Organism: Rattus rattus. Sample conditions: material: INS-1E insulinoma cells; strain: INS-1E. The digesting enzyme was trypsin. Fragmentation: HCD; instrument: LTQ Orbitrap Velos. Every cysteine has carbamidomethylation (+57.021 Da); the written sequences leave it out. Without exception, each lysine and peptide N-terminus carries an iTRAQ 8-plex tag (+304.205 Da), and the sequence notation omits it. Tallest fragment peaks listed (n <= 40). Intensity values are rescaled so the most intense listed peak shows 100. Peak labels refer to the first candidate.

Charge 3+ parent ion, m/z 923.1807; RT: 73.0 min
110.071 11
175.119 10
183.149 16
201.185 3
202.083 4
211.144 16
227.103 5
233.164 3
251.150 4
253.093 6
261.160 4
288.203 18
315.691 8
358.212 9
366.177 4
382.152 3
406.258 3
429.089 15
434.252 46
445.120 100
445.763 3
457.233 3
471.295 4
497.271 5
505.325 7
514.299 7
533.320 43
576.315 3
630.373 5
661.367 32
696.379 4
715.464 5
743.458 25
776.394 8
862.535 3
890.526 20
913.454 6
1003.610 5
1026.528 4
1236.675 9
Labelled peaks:
434.252: b1
533.320: b2
661.367: y5
743.458: b4
890.526: b5
288.203: y2
211.144: internal PI
183.149: internal PI-CO
110.071: Imm-H
175.119: y1
358.212: internal PIF
1236.675: y10
776.394: y6
514.299: y4
505.325: a2
913.454: y7
253.093: internal HD
227.103: internal PE
1003.610: b6
630.373: b3
715.464: a4
497.271: y4-NH3
1026.528: y8
366.177: internal LHD
202.083: internal SN
251.150: internal LH
471.295: internal PIFL
261.160: internal IF
862.535: a5
576.315: internal PLLHD
406.258: a1
233.164: internal IF-CO
457.233: y7^2
Likeliest peptide: EVPIFLVSNLDPLLHDFPELR
Confidence: confident
Mass error: -2.2 ppm; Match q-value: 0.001; Stretches of unproven order: V7-D11, P12-L13, P18-E19